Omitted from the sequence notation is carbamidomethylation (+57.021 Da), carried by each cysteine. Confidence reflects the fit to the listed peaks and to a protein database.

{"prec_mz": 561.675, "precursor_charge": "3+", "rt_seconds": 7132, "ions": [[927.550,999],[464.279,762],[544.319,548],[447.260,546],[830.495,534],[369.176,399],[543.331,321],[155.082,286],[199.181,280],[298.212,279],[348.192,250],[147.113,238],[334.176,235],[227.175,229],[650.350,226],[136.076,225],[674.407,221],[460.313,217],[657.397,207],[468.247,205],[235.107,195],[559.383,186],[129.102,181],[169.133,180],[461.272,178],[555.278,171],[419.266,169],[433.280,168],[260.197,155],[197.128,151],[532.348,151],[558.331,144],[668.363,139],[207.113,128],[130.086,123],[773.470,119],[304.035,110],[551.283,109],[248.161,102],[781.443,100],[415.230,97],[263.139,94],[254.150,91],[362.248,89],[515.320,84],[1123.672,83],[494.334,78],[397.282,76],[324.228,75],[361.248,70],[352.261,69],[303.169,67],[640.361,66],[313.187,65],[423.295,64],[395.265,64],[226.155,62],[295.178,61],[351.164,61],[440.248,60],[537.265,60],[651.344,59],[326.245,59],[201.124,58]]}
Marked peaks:
| m/z | ion |
|---|---|
| 147.11 | y1 |
| 260.20 | y2 |
| 460.31 | y4 |
| 559.38 | y5 |
| 674.41 | y6 |
| 773.47 | y7 |
| 830.50 | y8 |
| 927.55 | y9 |
| 464.28 | y9 2+ |
| 1123.67 | y11 |
| 227.18 | b2 |
| 298.21 | b3 |
| 461.27 | b4 |
| 657.40 | b6 |
| 129.10 | y1-H2O |
| 130.09 | y1-NH3 |
| 199.18 | a2 |
| 433.28 | a4 |
| 155.08 | int(PG) |
| 169.13 | int(VP-CO) |
| 197.13 | int(VP) |
| 201.12 | int(SI) |
| 207.11 | int(AY-CO) |
| 235.11 | int(AY) |
| 254.15 | int(VPG) |
| 263.14 | int(YV) |
| 334.18 | int(AYV) |
| 348.19 | int(LAY) |
| 369.18 | int(PGVD) |
| 447.26 | int(LAYV) |
| 468.25 | int(PGVDV) |
| 555.28 | int(PGVDVS) |
| 136.08 | imm. Y |
Candidate: ILAYVPVPGVDVSIIK
Confidence: near certain
Calculated mass: 1682.0018 Da | Matched intensity: 71% | Cleavages seen: 13 of 15 | From protein: Protein translocase subunit SecY (secY, A0AAI8MMW8) | Protein's organism: Helicobacter cinaedi | Observed mass: 1682.003 Da

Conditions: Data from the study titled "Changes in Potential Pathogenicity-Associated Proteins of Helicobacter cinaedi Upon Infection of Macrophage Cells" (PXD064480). The biological source of the sample is Helicobacter cinaedi CCUG 18818 = ATCC BAA-847. Recorded for this sample: strain: ATCC BAA-847. The digesting enzyme was trypsin. MS/MS acquired on Q Exactive HF.